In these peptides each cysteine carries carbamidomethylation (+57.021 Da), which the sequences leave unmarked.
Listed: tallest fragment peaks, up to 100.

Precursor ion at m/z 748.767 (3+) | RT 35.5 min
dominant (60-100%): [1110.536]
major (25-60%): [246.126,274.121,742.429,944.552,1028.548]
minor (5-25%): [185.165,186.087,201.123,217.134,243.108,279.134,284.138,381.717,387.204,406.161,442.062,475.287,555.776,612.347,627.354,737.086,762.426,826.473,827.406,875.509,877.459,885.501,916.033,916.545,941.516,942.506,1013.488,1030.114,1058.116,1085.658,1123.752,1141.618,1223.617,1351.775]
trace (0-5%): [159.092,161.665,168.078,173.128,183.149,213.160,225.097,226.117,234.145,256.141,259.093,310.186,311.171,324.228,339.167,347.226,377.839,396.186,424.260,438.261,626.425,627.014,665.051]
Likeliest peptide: QGGLGPIRIPLLSDLTHQISK as its M+1 isotope, probability 90%
Modifications: none
Chemical formula: C100H171N29O29
Monoisotopic mass: 2242.2798 Da
Precursor neutral mass: 2243.279 Da (M+1 peak)
Peak annotations:
168.078 → b2-H2O
186.087 → b2
225.097 → b3-H2O
234.145 → y2
243.108 → b3
324.228 → internal IPL
339.167 → b4-NH3
347.226 → y3
381.717 → b8-NH3++
396.186 → b5-NH3
438.261 → b9-NH3++
475.287 → y4
612.347 → y5
742.429 → p-H2O+++
762.426 → b8-NH3
826.473 → y7
875.509 → b9-NH3
916.033 → y16++
944.552 → y17++
1028.548 → y9
1058.116 → y20++
1085.658 → b11-NH3
1141.618 → y10
Looks chimeric with: CIIPWYIMTSGR (2+, m/z 748.87): b2 274.121, b3 387.204, y7 827.406, y8 1013.488, y9 1110.536, y10 1223.617

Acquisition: The sample was obtained from Homo sapiens. Sample conditions: run type: fraction series; strain: Hep3B; material: cells; health: hepatocellular carcinoma; method: Q Exactive, data-dependent LC-MS/MS; fraction: fraction 22. MS2 fragmentation method: HCD.